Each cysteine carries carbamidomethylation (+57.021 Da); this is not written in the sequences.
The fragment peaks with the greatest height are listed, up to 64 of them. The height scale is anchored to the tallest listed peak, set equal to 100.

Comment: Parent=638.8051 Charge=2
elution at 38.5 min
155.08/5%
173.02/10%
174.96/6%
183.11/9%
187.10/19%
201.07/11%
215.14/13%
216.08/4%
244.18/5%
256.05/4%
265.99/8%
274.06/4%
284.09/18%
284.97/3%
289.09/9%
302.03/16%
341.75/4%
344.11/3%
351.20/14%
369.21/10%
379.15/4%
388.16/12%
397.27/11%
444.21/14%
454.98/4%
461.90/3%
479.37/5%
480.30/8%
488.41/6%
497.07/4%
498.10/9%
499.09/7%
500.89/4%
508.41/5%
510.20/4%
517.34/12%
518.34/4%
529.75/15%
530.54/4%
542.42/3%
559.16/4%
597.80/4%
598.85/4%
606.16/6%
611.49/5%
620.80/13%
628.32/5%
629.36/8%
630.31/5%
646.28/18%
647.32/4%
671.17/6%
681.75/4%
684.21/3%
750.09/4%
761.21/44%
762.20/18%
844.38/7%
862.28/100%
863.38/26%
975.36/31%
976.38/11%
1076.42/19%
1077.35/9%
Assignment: EATLTDEEVNR 99%
Modified residues: none | Calculated monoisotopic mass: 1275.5943 Da | Precursor error: +1.1 ppm | Intensity explained: 65% | Bonds covered: 9 of 10 | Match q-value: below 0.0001 | From protein: Phenylalanine--tRNA ligase beta subunit (pheT, D6GSI8) | Taxon: Filifactor alocis | Measured neutral mass: 1275.596 Da | Order taken from the database: E1-A2
Ions assigned: 862.28 = y7; 761.21 = y6; 975.36 = y8; 863.38 = y7 isotope; 1076.42 = y9; 284.09 = b3-H2O; 646.28 = y5; 762.20 = y6 isotope; 302.03 = b3; 529.75 = y9-H2O++; 517.34 = y4; 388.16 = y3; 397.27 = b4-H2O; 976.38 = y8 isotope; 201.07 = b2; 173.02 = a2; 1077.35 = y9 isotope; 289.09 = y2; 183.11 = b2-H2O; 498.10 = b5-H2O; 844.38 = y7-H2O; 174.96 = y1; 628.32 = y5-H2O; 274.06 = a3; 518.34 = y4 isotope; 647.32 = y5 isotope

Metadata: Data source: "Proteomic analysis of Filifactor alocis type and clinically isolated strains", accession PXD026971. The sample was taken from Filifactor alocis. The proteins were cleaved with trypsin. Spectra were recorded on Orbitrap Fusion using HCD fragmentation. Low-resolution MS/MS; allow 0.5 m/z on fragment masses.